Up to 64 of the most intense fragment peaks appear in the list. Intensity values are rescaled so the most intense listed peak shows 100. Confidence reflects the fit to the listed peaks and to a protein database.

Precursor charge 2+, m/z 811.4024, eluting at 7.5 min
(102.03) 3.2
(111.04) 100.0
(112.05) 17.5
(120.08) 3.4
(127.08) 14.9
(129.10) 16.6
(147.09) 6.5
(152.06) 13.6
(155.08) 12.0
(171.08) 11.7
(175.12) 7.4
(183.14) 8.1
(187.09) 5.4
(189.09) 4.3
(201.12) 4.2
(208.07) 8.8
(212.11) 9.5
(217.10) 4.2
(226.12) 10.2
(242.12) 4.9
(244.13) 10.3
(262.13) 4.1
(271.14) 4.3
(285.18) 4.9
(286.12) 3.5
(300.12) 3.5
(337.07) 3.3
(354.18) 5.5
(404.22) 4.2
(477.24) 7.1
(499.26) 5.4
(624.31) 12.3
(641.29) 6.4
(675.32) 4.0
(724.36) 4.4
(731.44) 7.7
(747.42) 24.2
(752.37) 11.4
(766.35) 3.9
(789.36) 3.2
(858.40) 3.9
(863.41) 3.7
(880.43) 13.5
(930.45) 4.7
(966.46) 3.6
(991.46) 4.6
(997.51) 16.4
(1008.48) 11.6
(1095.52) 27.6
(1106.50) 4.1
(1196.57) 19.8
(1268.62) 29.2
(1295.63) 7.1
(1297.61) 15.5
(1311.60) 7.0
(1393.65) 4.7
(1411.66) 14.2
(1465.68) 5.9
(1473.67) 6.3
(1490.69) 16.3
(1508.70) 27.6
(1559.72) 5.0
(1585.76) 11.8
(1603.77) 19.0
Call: LPNTTSQQQFSQSR [0.99]
Mods: none; Elemental formula: C67H108N22O25; Calculated monoisotopic mass: 1620.7856 Da; Explained intensity: 30%; Backbone bonds with an ion: 11 of 13; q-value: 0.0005; Precursor neutral mass: 1620.790 Da; Stretches of unproven order: S11-S13
Annotated peaks:
* 1508.70 = y13
* 1095.52 = y9
* 1196.57 = y10
* 1490.69 = y13-H2O
* 1297.61 = y11
* 1411.66 = y12
* 880.43 = y7
* 624.31 = y5
* 1008.48 = y8
* 752.37 = y6
* 175.12 = y1
* 477.24 = y4
* 1393.65 = y12-H2O
* 991.46 = y8-NH3
* 724.36 = b7-H2O
* 863.41 = y7-NH3
* 120.08 = imm(F)

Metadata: Digested with trypsin.